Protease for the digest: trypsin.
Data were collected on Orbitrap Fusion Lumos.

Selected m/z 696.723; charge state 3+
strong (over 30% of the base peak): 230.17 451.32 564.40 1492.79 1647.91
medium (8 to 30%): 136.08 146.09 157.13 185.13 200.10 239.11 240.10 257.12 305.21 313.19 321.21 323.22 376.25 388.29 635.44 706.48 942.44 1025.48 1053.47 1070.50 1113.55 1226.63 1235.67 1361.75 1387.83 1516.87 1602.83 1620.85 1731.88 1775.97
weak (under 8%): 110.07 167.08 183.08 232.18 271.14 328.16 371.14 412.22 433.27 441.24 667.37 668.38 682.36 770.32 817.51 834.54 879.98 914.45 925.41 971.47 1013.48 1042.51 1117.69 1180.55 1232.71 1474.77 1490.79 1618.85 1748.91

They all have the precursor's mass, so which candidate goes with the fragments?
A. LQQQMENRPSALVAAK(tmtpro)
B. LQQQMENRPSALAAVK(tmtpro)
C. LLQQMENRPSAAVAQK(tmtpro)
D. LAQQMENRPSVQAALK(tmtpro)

Answer: D

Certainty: very strong, 99%
Peaks accounted for:
- y1, 451.32
- y2, 564.40
- y3, 635.44
- y4, 706.48
- y5, 834.54
- y8, 1117.69
- y10, 1387.83
- y11, 1516.87
- y12, 1647.91
- y13, 1775.97
- b2, 185.13
- b3, 313.19
- b4, 441.24
- b8, 971.47
- y5-NH3, 817.51
- y13-NH3^2, 879.98
- a2, 157.13
- int(AQ), 200.10
- int(QQ), 257.12
- int(QAA), 271.14
- int(AQQ), 328.16
- int(PSVQ), 412.22
- cleaved tag, 305.21